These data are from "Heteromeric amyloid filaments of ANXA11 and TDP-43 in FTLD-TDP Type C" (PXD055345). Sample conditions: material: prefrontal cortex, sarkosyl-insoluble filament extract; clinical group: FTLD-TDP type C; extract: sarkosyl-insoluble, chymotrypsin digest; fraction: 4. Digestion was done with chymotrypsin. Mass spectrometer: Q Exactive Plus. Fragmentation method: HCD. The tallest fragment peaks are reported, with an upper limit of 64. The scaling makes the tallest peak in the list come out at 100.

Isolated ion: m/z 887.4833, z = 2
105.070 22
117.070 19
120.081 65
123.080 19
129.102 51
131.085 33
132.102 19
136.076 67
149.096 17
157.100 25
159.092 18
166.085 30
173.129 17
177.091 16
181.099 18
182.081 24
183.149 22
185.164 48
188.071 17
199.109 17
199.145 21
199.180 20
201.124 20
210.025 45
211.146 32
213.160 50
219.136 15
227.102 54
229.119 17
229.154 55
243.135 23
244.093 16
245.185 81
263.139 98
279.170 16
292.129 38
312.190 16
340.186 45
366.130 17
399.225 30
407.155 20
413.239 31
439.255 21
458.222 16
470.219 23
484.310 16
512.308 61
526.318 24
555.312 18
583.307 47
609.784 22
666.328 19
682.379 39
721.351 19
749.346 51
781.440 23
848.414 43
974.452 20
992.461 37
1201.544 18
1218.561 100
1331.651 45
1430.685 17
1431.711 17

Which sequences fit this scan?
YQDSVGVVGSPEIVVLL
Probability: 0.99

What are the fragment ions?
132.102	y1
136.076	imm Y
245.185	y2
292.129	b2
340.186	internal PEI
407.155	b3
439.255	internal PEIV
721.351	a7
749.346	b7
848.414	b8
974.452	b10-H2O
992.461	b10
1201.544	b12-NH3
1218.561	b12
1331.651	b13

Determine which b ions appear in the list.
b2, b3, b7, b8, b10, b12 and b13.

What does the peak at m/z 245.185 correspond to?
At m/z 245.185 the ion is y2, which denotes the last 2 residues (LL), charge 1+.